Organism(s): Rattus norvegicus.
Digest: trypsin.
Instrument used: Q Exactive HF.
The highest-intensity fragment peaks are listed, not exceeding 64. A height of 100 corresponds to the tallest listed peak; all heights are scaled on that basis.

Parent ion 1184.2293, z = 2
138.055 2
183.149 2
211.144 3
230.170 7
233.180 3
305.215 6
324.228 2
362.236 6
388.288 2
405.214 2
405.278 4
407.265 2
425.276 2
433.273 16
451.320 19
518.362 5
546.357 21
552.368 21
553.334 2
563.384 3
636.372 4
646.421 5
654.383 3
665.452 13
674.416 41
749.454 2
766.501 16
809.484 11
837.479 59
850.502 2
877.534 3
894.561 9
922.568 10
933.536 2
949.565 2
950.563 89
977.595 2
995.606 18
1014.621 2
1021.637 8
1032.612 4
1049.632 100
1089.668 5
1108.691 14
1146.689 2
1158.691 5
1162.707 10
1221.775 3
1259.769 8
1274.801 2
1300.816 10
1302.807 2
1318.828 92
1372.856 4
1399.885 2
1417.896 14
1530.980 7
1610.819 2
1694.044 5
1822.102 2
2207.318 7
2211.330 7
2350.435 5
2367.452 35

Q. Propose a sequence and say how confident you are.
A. {"(tmtpro)-GALQYLVPILTQTLTK(tmtpro)": "high"}

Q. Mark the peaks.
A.
m/z 451.320: y1
m/z 552.368: y2
m/z 665.452: y3
m/z 766.501: y4
m/z 894.561: y5
m/z 995.606: y6
m/z 1108.691: y7
m/z 1221.775: y8
m/z 1318.828: y9
m/z 1417.896: y10
m/z 1530.980: y11
m/z 1694.044: y12
m/z 1822.102: y13
m/z 362.236: b1
m/z 433.273: b2
m/z 546.357: b3
m/z 674.416: b4
m/z 837.479: b5
m/z 950.563: b6
m/z 1049.632: b7
m/z 1146.689: b8
m/z 1259.769: b9
m/z 1372.856: b10
m/z 877.534: y5-NH3
m/z 977.595: y6-H2O
m/z 1300.816: y9-H2O
m/z 1399.885: y10-H2O
m/z 933.536: b6-NH3
m/z 1032.612: b7-NH3
m/z 405.278: a2
m/z 518.362: a3
m/z 646.421: a4
m/z 809.484: a5
m/z 922.568: a6
m/z 1021.637: a7
m/z 2367.452: prec
m/z 183.149: internal PI-CO
m/z 211.144: internal PI
m/z 324.228: internal PIL
m/z 405.214: internal LQY
m/z 425.276: internal PILT
m/z 553.334: internal PILTQ
m/z 654.383: internal PILTQT
m/z 305.215: tag ion

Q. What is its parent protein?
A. Importin subunit beta-1 (Kpnb1, P52296), residues 316 to 331.